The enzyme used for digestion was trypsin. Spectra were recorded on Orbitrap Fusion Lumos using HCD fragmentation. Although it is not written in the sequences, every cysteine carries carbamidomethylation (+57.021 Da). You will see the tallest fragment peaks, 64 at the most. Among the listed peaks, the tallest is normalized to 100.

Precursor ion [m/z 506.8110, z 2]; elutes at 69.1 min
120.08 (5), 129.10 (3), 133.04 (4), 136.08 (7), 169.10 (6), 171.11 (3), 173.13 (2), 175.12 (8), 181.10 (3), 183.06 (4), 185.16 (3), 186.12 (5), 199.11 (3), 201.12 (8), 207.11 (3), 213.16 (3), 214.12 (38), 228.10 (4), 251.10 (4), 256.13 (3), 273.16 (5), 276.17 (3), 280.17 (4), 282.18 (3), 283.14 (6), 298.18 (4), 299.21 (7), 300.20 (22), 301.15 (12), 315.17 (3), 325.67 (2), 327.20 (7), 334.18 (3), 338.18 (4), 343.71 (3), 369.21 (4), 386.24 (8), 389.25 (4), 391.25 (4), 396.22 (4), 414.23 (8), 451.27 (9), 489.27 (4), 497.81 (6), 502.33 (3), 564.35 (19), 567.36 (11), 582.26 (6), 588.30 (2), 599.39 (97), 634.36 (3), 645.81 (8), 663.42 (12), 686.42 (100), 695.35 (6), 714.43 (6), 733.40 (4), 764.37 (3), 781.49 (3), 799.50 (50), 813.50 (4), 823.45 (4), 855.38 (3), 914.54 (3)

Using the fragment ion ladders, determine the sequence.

The precursor has m/z 506.8110 and charge 2+, which gives a neutral mass of 1011.607 Da.

From the C-terminus, the y series, with water plus one proton (19.018) as its origin:
y1 175.12: +156.10 = R
y2 276.17: +101.05 = T
y3 389.25: +113.08 = L/I
y4 502.33: +113.08 = L/I
y5 599.39: +97.06 = P
y6 686.42: +87.03 = S
y7 799.50: +113.08 = L/I
The whole peptide (MH+) lies 213.11 above the last y ion, matching tentatively G + R, or N + V, order unknown

Start at 1.007 (a proton) and follow the b series from the N-terminus:
b? 214.12: +213.11 = tentatively G + R, or N + V, order unknown
b? 327.20: +113.08 = L/I
b? 414.23: +87.03 = S

Result: <213.11>LSPLLTR, incomplete where a mass is shown. Mass does not tell L from I, so L stands for either.

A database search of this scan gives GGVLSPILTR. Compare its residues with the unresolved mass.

213.11 = GGV (calculated 213.111)
Peptide mass: 1011.608 Da (calculated).

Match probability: 99%
Fragment matches: internal LS-CO at 173.13, y1 at 175.12, internal VL-CO at 185.16, a3 at 186.12, internal LS at 201.12, internal VL at 213.16, b3 at 214.12, y2 at 276.17, internal LSP-H2O at 280.17, internal LSP at 298.18, a4 at 299.21, y5^2+ at 300.20, b4 at 327.20, y6^2+ at 343.71, a5 at 386.24, y3 at 389.25, y7-H2O^2+ at 391.25, b5-H2O at 396.22, b5 at 414.23, parent-H2O^2+ at 497.81, y4 at 502.33, y5 at 599.39, y6 at 686.42, y7-H2O at 781.49, y7 at 799.50